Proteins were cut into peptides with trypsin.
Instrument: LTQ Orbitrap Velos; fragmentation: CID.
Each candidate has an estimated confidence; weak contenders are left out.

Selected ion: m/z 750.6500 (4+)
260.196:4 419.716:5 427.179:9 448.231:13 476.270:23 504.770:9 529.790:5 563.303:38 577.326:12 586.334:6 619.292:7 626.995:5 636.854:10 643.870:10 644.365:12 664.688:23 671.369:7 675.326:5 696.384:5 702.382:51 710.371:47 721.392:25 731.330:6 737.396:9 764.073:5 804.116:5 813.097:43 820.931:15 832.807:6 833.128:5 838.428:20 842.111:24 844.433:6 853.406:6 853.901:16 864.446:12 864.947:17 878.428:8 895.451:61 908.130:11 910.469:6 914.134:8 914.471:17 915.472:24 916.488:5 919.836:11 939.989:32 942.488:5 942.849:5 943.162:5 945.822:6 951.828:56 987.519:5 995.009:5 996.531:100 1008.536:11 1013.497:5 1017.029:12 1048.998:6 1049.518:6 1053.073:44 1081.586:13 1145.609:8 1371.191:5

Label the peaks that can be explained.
[(260.20, "y2"), (476.27, "y4"), (563.30, "y5"), (710.37, "y6"), (838.43, "y7"), (419.72, "y7++"), (895.45, "y8"), (448.23, "y8++"), (1008.54, "y9"), (504.77, "y9++"), (820.93, "y14++"), (864.45, "y15++"), (844.43, "b8"), (529.79, "b10++"), (586.33, "b11++"), (636.85, "b12++"), (939.99, "b17++"), (627.00, "b17+++"), (996.53, "b18++"), (664.69, "b18+++"), (1053.07, "b19++"), (702.38, "b19+++"), (1081.59, "b20++"), (721.39, "b20+++"), (1145.61, "b21++"), (764.07, "b21+++"), (813.10, "b22+++"), (842.11, "b23+++"), (914.13, "b25+++"), (951.83, "b26+++"), (878.43, "y8-NH3"), (577.33, "b11-H2O++"), (671.37, "b13-H2O++"), (987.52, "b18-H2O++"), (864.95, "y15++ isotope"), (914.47, "b25+++ isotope")]

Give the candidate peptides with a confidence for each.
#1 GTVEKQ(deam)TVITLTSFDKELLGQFSSEIK (90%)

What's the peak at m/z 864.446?
Assignment for m/z 864.446: y15++, i.e. the last 15 residues (SFDKELLGQFSSEIK), charge 2+.

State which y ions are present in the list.
y2, y4, y5, y6, y7, y8, y9, y14 and y15.

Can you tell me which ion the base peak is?
At m/z 996.531: b18++, corresponding to the first 18 residues (GTVEKQTVITLTSFDKEL), charge 2+.